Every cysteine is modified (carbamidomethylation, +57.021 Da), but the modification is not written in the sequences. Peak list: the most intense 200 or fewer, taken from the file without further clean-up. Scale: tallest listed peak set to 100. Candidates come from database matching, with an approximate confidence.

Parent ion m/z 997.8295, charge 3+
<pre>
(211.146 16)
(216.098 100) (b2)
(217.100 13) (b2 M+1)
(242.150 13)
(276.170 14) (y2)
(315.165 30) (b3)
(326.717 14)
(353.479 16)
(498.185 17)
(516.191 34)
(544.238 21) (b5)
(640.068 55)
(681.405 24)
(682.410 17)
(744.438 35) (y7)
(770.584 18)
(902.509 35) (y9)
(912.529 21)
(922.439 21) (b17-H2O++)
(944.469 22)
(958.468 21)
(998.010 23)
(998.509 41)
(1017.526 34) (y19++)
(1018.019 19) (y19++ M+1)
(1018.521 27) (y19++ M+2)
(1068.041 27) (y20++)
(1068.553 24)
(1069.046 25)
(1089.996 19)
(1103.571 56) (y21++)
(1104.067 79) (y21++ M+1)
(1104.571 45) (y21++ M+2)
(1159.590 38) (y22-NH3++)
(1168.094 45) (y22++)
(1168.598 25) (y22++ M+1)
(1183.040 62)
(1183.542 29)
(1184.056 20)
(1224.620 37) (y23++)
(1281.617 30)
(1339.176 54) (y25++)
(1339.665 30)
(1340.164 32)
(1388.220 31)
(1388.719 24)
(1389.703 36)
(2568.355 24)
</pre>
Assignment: SQVNDLQ(+0.98)ATFSGIHSFQDLSAGVLAQTR (prob. 90%)
Calculated mass: 2990.4734 Da
Error: -2.2 ppm
Explained intensity: 50%
Bonds covered: 10 of 27
Protein match: Perilipin-3 (Plin3, Q9DBG5)
Position in protein: 368-395
Organism: Mus musculus
Measured neutral mass: 2990.467 Da
Residues the ladder does not order: S1-Q2, N4-D5, F10-L19, S20-A21, G22-Q26, T27-R28

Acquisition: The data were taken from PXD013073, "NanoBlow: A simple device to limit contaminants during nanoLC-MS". Material from Mus musculus was analysed. Whole mouse brain lysed in SDC, reduced/alkylated, trypsin digested, HLB-SPE cleanup; Easy-nLC 1000 with 7 cm C18-AQ column, 12 or 120 min gradients, Q Exactive positive mode, top-15 DDA HCD. Sample conditions: material: brain tryptic digest; dose: 100 ng peptide injected. Digestion was done with trypsin. Fragmentation by HCD; spectra measured on Q Exactive.